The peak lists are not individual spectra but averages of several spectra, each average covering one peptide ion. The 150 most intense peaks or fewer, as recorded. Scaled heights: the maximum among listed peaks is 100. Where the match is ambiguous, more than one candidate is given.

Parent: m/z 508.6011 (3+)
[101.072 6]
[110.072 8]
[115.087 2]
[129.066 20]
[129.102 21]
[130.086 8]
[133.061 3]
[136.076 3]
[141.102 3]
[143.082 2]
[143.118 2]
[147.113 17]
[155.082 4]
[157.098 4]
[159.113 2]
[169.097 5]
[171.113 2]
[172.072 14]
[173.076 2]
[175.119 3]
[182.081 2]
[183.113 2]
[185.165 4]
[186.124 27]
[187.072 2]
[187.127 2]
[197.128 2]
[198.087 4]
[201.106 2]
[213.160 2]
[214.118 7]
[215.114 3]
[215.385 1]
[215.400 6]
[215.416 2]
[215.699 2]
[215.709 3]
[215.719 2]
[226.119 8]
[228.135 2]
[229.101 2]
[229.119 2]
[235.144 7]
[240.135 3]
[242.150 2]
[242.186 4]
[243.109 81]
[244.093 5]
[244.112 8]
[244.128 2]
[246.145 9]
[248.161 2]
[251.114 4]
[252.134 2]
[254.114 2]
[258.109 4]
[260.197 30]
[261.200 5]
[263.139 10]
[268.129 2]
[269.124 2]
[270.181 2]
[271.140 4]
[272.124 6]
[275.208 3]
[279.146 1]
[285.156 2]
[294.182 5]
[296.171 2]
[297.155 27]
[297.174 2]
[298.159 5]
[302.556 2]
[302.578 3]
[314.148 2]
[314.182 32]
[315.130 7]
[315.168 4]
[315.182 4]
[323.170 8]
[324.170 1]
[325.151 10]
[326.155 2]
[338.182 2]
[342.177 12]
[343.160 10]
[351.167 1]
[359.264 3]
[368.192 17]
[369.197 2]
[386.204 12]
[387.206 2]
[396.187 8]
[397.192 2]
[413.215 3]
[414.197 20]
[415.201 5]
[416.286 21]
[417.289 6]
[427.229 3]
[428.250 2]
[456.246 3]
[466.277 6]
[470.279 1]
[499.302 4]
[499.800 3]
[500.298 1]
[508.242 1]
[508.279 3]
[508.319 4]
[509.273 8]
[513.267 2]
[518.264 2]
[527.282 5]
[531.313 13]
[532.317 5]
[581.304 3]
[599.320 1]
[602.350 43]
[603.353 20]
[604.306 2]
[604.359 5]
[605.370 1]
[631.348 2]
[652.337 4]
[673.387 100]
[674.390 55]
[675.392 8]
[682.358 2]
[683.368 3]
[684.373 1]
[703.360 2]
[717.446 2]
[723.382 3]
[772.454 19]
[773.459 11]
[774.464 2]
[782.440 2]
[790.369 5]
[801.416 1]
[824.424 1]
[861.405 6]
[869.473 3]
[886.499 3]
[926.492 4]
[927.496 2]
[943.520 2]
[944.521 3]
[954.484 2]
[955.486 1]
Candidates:
* KPMLETTAADYRK | fairly high
Elemental formula: C66H110N18O21S
Share of listed intensity explained: 8%
Stretches of unproven order: K1-L4, Y11-R12
Fragment ions: 129.102 y1-H2O; 147.113 y1; 342.177 b6-NH3(2+); 130.086 y1-NH3; 466.277 y3; 652.337 y5; 723.382 y6; 581.304 y4; 136.076 immonium Y; 682.358 b6-H2O; 824.424 y7; 470.279 b4; 599.320 b5; 801.416 b7

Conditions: The origin of the sample is Escherichia coli. For these spectra the fragmentation method was HCD.